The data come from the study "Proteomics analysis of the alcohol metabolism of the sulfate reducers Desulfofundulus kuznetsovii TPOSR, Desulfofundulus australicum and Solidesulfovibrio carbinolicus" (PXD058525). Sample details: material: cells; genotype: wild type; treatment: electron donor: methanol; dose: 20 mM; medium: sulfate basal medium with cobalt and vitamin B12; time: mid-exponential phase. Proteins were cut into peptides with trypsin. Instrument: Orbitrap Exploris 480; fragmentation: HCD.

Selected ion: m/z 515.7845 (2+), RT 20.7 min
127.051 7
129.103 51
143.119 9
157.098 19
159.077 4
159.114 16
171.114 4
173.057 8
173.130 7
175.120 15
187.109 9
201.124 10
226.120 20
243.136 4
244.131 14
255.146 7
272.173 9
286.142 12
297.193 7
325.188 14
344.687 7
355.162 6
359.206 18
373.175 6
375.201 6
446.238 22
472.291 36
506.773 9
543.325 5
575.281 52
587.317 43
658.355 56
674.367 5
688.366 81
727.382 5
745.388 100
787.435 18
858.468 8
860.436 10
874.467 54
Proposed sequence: GVSVIEAAER [0.99]
Molecular formula: C43H75N13O16 | Calculated mass: 1029.5455 Da | Error: +8.7 ppm | Intensity explained: 52% | Cleavages seen: 7 of 9 | Precursor neutral mass: 1029.554 Da | Residues the ladder does not order: G1-V2, A8-E9
Fragment ions: a2 (129.103); b2 (157.098); internal VS-CO (159.114); y1 (175.120); internal VS (187.109); b3-H2O (226.120); internal IE (243.136); b3 (244.131); b4-H2O (325.188); y6++ (344.687); y3 (375.201); y4 (446.238); precursor-H2O++ (506.773); y5 (575.281); y6 (688.366); y7 (787.435); y8 (874.467)
Apparently also in the isolation window: AVDAMTPIGR, charge 2, m/z 515.77; its peaks: b2 (171.114); b3 (286.142); y5 (543.325); y6 (674.367); y8 (860.436)